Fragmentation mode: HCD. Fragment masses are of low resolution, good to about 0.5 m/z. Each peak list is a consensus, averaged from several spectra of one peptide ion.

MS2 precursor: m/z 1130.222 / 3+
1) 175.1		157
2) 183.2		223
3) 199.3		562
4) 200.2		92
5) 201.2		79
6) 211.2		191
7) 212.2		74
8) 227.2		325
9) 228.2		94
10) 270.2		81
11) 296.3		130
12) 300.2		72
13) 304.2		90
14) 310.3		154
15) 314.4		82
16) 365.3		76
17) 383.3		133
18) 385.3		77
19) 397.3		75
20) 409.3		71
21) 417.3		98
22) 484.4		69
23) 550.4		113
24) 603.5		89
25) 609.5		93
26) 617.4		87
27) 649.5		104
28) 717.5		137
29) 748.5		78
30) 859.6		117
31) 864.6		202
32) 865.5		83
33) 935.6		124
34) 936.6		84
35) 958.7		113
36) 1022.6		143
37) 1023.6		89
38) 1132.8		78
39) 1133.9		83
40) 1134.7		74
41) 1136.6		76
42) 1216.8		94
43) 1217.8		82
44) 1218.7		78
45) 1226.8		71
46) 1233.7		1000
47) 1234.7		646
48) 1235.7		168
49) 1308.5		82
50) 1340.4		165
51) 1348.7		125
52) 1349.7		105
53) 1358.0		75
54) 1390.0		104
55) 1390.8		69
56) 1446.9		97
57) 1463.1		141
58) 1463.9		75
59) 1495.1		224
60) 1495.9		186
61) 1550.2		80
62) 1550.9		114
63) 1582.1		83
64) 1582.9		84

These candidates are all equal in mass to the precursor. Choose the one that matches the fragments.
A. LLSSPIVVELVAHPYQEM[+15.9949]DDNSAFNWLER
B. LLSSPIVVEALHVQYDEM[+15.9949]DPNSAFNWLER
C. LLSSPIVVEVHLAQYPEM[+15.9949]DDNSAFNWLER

LLSSPIVVEALHVQYDEM[+15.9949]DPNSAFNWLER, candidate B.

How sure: almost certain
Ions assigned:
y1: 175.1
y2: 304.2
y3: 417.3
y4: 603.5
y5: 717.5
y6: 864.6
y7: 935.6
y8: 1022.6
y9: 1136.6
y10: 1233.7
y10^2: 617.4
y11: 1348.7
y12^2: 748.5
y18^2: 1133.9
y22^2: 1340.4
y23^2: 1390.0
y25^2: 1495.1
y27^2: 1582.1
b2: 227.2
b3: 314.4
b3-H2O: 296.3
b4-H2O: 383.3
a2: 199.3
y6 isotope: 865.5
y7 isotope: 936.6
y8 isotope: 1023.6
y10 isotope: 1234.7
y11 isotope: 1349.7